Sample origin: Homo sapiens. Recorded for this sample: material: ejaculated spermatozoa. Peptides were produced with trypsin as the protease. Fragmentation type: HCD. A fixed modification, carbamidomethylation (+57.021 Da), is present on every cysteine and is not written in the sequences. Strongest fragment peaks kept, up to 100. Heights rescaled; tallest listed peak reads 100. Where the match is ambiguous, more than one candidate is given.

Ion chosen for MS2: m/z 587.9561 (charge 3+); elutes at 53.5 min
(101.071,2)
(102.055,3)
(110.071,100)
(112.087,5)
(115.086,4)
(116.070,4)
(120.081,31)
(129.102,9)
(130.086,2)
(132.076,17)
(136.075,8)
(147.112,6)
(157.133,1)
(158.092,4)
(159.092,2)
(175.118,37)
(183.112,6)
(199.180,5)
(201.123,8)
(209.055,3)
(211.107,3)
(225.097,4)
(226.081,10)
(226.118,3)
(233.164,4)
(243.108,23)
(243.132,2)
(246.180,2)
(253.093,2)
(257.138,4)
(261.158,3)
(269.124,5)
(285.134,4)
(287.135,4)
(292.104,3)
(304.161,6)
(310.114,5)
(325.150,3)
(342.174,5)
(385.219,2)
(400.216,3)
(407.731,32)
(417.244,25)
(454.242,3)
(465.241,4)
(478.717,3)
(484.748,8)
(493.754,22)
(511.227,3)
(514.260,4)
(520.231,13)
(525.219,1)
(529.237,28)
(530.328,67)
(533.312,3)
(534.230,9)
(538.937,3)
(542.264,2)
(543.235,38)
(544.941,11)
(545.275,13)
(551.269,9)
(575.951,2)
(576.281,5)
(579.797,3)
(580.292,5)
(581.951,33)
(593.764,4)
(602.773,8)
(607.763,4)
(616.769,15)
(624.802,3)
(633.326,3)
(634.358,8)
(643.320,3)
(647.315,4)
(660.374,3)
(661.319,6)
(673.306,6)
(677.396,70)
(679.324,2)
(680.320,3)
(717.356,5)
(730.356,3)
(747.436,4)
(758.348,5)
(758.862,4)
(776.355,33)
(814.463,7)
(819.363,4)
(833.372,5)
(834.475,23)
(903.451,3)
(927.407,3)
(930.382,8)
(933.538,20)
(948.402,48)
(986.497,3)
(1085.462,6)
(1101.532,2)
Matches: {"EVREFN[Deamidated]GDHFLLER": "almost certain, 99%"}
Modified residues: deamidation on N6; Monoisotopic mass: 1760.8482 Da; Intensity explained: 70%; Bond coverage: 12 of 13; Source protein: Succinyl-CoA:3-ketoacid coenzyme A transferase 2, mitochondrial (OXCT2, Q9BYC2); Location: 188-201; Species: Homo sapiens; Observed mass: 1760.846 Da
Identified fragments: 110.071 is imm H, 677.396 is y5, 530.328 is y4, 948.402 is b8, 543.235 is b9^2, 175.118 is y1, 776.355 is b6, 581.951 is parent-18^3, 407.731 is y6^2, 120.081 is imm F, 417.244 is y3, 493.754 is y8^2, 616.769 is b10^2, 545.275 is y13^3 iso1, 544.941 is y13^3, 551.269 is y9^2, 534.230 is b9-18^2, 484.748 is y8-18^2, 201.123 is a2, 304.161 is y2, 673.306 is b11^2, 1085.462 is b9, 758.348 is b6-18, 833.372 is b7, 112.087 is imm R-17, 310.114 is GDH internal, 287.135 is y2-17, 758.862 is y12-17^2, 158.092 is y1-17, 233.164 is FL-28 internal, 257.138 is HF-28 internal, 225.097 is DH-28 internal, 607.763 is b10-18^2, 465.241 is y7^2, 514.260 is b4, 285.134 is HF internal, 102.055 is a1, 624.802 is y10^2, 643.320 is b5-18, 986.497 is y8, 680.320 is y11-18^2, 261.158 is FL internal, 211.107 is b2-18, 400.216 is y3-17, 660.374 is y5-17, 243.132 is LE internal, 385.219 is b3, 253.093 is DH internal, 542.264 is y9-18^2, 1101.532 is y9